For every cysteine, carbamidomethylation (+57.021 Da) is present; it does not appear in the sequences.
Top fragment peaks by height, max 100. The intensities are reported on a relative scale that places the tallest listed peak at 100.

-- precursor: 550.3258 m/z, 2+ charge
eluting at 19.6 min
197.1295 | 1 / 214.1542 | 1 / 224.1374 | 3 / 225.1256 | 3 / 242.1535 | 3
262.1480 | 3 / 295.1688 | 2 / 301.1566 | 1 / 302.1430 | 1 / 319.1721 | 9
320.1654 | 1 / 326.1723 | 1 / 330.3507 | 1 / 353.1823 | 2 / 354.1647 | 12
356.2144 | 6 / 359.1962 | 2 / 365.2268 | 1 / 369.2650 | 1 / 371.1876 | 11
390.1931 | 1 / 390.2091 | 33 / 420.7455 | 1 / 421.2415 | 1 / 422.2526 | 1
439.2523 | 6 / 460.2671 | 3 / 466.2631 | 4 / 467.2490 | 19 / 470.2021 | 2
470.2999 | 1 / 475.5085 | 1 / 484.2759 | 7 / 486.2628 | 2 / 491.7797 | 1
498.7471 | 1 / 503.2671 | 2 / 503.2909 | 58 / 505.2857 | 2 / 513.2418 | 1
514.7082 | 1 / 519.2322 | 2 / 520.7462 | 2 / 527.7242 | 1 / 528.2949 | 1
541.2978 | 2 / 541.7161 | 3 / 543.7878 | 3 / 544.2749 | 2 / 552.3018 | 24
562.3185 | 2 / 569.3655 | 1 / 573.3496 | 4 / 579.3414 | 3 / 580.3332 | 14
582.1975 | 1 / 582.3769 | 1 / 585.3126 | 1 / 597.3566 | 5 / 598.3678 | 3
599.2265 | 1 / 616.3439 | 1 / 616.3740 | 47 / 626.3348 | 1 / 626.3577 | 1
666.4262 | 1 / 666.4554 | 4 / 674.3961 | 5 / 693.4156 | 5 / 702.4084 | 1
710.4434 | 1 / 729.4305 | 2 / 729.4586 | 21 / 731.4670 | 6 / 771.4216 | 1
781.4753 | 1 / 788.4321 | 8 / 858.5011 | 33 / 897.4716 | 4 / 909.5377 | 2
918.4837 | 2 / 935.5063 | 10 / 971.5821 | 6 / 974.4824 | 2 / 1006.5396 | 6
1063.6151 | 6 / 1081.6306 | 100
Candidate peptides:
  QLELLLAGSR	confident, 99%
Theoretical neutral mass: 1098.6397 Da
Error: -2.4 ppm
Share of listed intensity explained: 56%
Cleavages seen: 8 of 9
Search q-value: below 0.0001
Taxon: Akkermansia muciniphila
Assigned peaks: 214.1542 (a2), 224.1374 (b2-H2O), 225.1256 (b2-NH3), 242.1535 (b2), 262.1480 (y2), 301.1566 (y3-H2O), 302.1430 (y3-NH3), 319.1721 (y3), 353.1823 (b3-H2O), 354.1647 (b3-NH3), 356.2144 (internal-LEL), 371.1876 (b3), 390.2091 (y4), 420.7455 (y8-H2O++), 421.2415 (y8-NH3++), 466.2631 (b4-H2O), 467.2490 (b4-NH3), 484.2759 (b4), 486.2628 (y5-NH3), 503.2909 (y5), 569.3655 (a5), 579.3414 (b5-H2O), 580.3332 (b5-NH3), 597.3566 (b5), 598.3678 (y6-H2O), 616.3740 (y6), 693.4156 (b6-NH3), 710.4434 (b6), 729.4586 (y7), 781.4753 (b7), 858.5011 (y8), 971.5821 (y9)

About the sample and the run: The sample was taken from Akkermansia muciniphila ATCC BAA-835. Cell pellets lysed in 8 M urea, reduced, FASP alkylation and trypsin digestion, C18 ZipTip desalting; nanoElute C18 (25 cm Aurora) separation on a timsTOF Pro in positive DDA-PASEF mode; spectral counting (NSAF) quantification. The sample: strain: ATCC BAA-835; treatment: monoculture; medium: BHI base medium; material: cell pellet; time: 24 h. Proteins were digested with trypsin. Spectra were acquired on timsTOF Pro.